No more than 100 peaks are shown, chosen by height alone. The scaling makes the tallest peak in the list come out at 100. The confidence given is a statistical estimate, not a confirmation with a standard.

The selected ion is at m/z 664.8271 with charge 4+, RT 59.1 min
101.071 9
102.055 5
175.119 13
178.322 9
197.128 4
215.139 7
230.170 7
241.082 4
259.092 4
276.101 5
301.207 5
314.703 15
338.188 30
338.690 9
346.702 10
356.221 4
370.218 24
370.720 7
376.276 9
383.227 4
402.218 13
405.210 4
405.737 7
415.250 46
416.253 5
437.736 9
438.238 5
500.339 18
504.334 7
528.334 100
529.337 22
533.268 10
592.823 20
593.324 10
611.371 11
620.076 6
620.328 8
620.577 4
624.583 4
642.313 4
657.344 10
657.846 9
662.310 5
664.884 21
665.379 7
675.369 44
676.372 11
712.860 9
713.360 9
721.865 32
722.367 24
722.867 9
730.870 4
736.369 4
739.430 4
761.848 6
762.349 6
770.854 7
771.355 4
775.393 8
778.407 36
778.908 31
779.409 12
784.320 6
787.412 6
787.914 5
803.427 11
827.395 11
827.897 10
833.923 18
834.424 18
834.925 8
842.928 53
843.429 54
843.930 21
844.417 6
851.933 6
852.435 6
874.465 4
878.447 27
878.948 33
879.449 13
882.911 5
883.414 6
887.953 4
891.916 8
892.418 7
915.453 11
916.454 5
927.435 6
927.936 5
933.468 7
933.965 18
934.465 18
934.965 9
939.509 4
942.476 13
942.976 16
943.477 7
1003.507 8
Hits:
1. [TMT6plex]-ANLM[Oxidation]QAEIEELRAS[Phospho]LEQTER (very strong, 99%)
Modified residues: a TMT 6/10/11-plex tag on the N-terminus, oxidation on M4 and phosphorylation on S14
Chemical formula: C104[13C]4H184N30[15N]O42PS
Mass error: +0.6 ppm
Intensity explained: 70%
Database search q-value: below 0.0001
Protein: Myosin-4 (Myh4, Q5SX39)
Residues: 1682-1701
Taxon: Mus musculus
What each peak is:
101.071,immonium Q
102.055,immonium E
175.119,y1
230.170,cleaved tag
241.082,internal EE-H2O
259.092,internal EE
276.101,internal M[Oxidation]Q
301.207,b1
405.210,y3
415.250,b2
416.253,b2 13C
500.339,a3
528.334,b3
529.337,b3 13C
533.268,y4
592.823,y10-H3PO4^2
593.324,y10-H3PO4^2 13C
611.371,b4-CH4SO
657.344,y11-H3PO4^2
657.846,y11-H3PO4^2 13C
662.310,y5
675.369,b4
676.372,b4 13C
721.865,y12-H3PO4^2
722.367,y12-H3PO4^2 13C
722.867,y12-H3PO4^2 13C2
739.430,b5-CH4SO
761.848,y12-H2O^2
762.349,y12-H2O^2 13C
770.854,y12^2
771.355,y12^2 13C
775.393,y6
778.407,y13-H3PO4^2
778.908,y13-H3PO4^2 13C
779.409,y13-H3PO4^2 13C2
803.427,b5
827.395,y13^2
827.897,y13^2 13C
842.928,y14-H3PO4^2
843.429,y14-H3PO4^2 13C
843.930,y14-H3PO4^2 13C2
844.417,y7-H3PO4
874.465,b6
878.447,y15-H3PO4^2
878.948,y15-H3PO4^2 13C
879.449,y15-H3PO4^2 13C2
882.911,y14-H2O^2
883.414,y14-H2O^2 13C
891.916,y14^2
892.418,y14^2 13C
915.453,y8-H3PO4
916.454,y8-H3PO4 13C
927.435,y15^2
927.936,y15^2 13C
939.509,b7-CH4SO
942.476,y16-H3PO4^2
942.976,y16-H3PO4^2 13C
943.477,y16-H3PO4^2 13C2
1003.507,b7

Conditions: Derived from Mus musculus. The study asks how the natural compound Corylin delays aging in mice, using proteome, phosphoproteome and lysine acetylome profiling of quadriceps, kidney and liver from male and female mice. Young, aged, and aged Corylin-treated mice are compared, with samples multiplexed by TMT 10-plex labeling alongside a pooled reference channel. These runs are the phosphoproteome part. Conditions of this sample: strain: C57BL/6J; material: quadriceps muscle; extract: TiO2 phosphopeptide enrichment (acetyl-lysine flow-through); sex: male; mixed groups: young, aged, aged + Corylin, pooled reference. The digest was prepared with trypsin. Instrument for these spectra: Orbitrap Fusion Lumos.